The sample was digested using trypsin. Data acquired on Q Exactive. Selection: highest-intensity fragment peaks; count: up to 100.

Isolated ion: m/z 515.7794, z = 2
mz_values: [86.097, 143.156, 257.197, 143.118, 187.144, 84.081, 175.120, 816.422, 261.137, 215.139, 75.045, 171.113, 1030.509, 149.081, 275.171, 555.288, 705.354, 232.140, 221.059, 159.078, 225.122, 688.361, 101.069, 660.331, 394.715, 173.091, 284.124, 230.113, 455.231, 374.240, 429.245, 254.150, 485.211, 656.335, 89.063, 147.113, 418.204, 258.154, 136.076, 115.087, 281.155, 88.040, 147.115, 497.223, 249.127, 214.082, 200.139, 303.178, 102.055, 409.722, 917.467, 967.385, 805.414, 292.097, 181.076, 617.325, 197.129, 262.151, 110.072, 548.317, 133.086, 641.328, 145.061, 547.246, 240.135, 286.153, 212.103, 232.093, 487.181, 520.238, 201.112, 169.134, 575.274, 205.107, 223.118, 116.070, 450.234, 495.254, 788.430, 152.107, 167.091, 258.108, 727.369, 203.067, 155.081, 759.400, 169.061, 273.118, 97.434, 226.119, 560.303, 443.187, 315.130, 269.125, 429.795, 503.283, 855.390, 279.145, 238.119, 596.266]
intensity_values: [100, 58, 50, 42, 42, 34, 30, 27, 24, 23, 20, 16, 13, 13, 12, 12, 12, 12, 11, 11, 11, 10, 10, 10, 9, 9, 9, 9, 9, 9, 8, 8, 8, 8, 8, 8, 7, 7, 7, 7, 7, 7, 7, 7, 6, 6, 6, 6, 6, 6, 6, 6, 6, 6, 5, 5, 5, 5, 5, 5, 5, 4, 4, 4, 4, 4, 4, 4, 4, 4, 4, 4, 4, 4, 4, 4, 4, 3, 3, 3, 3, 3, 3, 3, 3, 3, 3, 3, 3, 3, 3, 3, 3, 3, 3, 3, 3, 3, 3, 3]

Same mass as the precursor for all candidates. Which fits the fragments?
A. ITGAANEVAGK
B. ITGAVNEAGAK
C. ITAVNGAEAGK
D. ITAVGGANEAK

Option A.

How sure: very high
Annotated peaks:
m/z 147.113: y1
m/z 275.171: y3
m/z 374.240: y4
m/z 503.283: y5
m/z 617.325: y6
m/z 688.361: y7
m/z 759.400: y8
m/z 816.422: y9
m/z 917.467: y10
m/z 215.139: b2
m/z 450.234: y10-H2O++
m/z 197.129: b2-H2O
m/z 254.150: b3-H2O
m/z 187.144: a2
m/z 212.103: int(TGA-H2O)
m/z 230.113: int(TGA)
m/z 315.130: int(ANE)
m/z 84.081: imm(K-NH3)
m/z 86.097: imm(L/I)
m/z 102.055: imm(E)